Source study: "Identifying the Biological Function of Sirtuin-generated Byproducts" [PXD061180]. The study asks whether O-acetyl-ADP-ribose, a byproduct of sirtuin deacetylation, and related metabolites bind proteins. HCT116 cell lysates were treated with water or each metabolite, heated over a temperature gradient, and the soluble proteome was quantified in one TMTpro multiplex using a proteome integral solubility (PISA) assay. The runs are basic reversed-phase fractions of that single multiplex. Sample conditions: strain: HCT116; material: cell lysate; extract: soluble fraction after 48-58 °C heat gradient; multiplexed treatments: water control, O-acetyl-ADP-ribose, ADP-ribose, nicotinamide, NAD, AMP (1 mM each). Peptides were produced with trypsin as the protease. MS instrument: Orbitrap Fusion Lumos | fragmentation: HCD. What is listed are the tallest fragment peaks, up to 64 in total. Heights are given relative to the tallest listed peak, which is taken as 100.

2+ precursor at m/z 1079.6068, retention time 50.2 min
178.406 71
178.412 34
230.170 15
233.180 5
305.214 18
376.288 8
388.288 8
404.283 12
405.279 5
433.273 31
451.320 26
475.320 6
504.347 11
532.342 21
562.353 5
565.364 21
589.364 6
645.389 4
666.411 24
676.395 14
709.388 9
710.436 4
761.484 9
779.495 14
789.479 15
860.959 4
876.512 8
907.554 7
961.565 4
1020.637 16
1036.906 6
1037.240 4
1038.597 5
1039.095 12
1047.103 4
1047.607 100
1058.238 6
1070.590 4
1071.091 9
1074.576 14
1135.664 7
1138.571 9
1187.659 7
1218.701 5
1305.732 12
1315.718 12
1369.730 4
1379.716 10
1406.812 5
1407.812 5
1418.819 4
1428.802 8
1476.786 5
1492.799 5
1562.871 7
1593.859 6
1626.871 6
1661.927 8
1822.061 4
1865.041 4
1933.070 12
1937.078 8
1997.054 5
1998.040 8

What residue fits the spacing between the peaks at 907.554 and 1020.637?
Measured gap 113.083 versus residue mass 113.084: a match to leucine or isoleucine (L/I).

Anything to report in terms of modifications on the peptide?
Yes, report a TMTpro tag on the N-terminus, oxidation on M7 and a TMTpro tag on K14.

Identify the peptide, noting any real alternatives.
(+304.21)-QVGSISM(+15.99)DLQLTNK(+304.21), probability 99%

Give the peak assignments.
* 451.32 = y1
* 565.36 = y2
* 666.41 = y3
* 779.50 = y4
* 907.55 = y5
* 1020.64 = y6
* 1135.66 = y7
* 1369.73 = y9
* 1626.87 = y12
* 433.27 = b1
* 532.34 = b2
* 589.36 = b3
* 676.40 = b4
* 789.48 = b5
* 876.51 = b6
* 1138.57 = b8
* 1379.72 = b10
* 1492.80 = b11
* 1593.86 = b12
* 761.48 = y4-H2O
* 1218.70 = y8-CH4SO
* 1305.73 = y9-CH4SO
* 1418.82 = y10-CH4SO
* 1562.87 = y12-CH4SO
* 1074.58 = b8-CH4SO
* 1187.66 = b9-CH4SO
* 1315.72 = b10-CH4SO
* 1428.80 = b11-CH4SO
* 405.28 = a1
* 504.35 = a2
* 1047.61 = prec-CH4SO²⁺
* 1071.09 = prec-NH3²⁺
* 305.21 = tag ion